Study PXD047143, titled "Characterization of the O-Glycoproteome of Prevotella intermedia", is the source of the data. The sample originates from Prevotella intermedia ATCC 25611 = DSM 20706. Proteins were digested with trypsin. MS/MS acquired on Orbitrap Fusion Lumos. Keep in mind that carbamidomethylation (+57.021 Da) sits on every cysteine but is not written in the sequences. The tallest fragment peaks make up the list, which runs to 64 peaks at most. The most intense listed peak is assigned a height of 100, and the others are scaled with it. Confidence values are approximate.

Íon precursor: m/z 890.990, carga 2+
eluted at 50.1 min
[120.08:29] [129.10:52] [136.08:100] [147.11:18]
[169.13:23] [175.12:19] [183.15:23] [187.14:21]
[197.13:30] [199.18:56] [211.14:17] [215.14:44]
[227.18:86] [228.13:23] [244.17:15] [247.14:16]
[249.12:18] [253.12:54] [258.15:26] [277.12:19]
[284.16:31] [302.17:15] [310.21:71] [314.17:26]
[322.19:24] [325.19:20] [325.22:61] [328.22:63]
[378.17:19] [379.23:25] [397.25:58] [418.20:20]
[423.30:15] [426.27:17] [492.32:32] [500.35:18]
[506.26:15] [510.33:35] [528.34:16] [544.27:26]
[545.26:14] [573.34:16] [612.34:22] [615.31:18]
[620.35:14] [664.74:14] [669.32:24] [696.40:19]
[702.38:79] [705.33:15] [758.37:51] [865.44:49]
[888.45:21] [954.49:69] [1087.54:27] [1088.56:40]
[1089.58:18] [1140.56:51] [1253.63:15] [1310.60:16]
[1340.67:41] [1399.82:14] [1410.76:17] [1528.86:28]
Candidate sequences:
* ILTLSLGEPVKTFEYA - 99%
Modified residues: none; Molecular formula: C84H133N17O25; Theoretical neutral mass: 1779.9659 Da; Bonds covered: 9 of 15; Precursor neutral mass: 1779.965 Da; Termini: one end was not made by the enzyme
Assigned peaks: 120.08 Imm-F; 136.08 Imm-Y; 169.13 int(PV-28); 187.14 int(LT-28); 197.13 int(PV); 199.18 a2; 215.14 int(LT); 227.18 b2; 249.12 int(TF); 253.12 y2; 258.15 int(SLG); 277.12 int(FE); 284.16 int(TLS-18); 302.17 int(TLS); 310.21 b3-18; 325.22 int(PVK); 328.22 b3; 378.17 int(TFE); 423.30 b4-18; 426.27 int(PVKT); 500.35 a5; 506.26 int(KTFE); 510.33 b5-18; 528.34 b5; 573.34 int(PVKTF); 702.38 int(PVKTFE); 758.37 y6; 954.49 y8; 1140.56 y10; 1253.63 y11; 1340.67 y12; 1399.82 b13; 1528.86 b14